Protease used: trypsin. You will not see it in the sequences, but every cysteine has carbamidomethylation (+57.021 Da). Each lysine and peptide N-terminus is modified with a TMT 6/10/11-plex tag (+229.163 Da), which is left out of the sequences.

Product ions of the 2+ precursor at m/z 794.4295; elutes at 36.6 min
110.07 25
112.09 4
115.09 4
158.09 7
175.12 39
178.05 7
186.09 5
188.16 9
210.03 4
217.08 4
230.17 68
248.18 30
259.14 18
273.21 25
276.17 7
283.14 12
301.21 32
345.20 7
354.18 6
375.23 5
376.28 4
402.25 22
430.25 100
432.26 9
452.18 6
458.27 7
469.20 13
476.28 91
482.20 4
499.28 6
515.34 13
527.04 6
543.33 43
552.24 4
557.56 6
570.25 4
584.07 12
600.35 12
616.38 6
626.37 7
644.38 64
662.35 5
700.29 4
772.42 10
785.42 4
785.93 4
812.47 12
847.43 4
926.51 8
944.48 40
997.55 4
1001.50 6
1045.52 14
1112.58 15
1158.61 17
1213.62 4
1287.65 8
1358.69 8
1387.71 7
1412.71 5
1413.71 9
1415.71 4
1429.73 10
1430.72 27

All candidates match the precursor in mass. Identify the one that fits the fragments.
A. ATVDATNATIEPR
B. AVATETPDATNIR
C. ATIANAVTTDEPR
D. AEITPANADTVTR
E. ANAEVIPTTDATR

D, which is AEITPANADTVTR. A count of matched b and y ions gives 4 for A, 4 for B, 5 for C, 19 for D and 4 for E.

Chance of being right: 0.99
Peak labels: 112.09 = immonium R-NH3, 158.09 = y1-NH3, 175.12 = y1, 186.09 = int AN, 217.08 = int DT, 230.17 = whole tag, 259.14 = y2-NH3, 273.21 = a1, 276.17 = y2, 283.14 = int PAN, 301.21 = b1, 354.18 = int PANA, 375.23 = y3, 402.25 = a2, 430.25 = b2, 458.27 = y4-H2O, 469.20 = int PANAD, 476.28 = y4, 515.34 = a3, 543.33 = b3, 570.25 = int PANADT, 616.38 = a4, 626.37 = b4-H2O, 644.38 = b4, 662.35 = y6, 785.42 = prec-H2O^2, 785.93 = prec-H2O^2 iso1, 812.47 = b6, 847.43 = y8, 926.51 = b7, 944.48 = y9, 997.55 = b8, 1045.52 = y10, 1112.58 = b9, 1158.61 = y11, 1213.62 = b10, 1287.65 = y12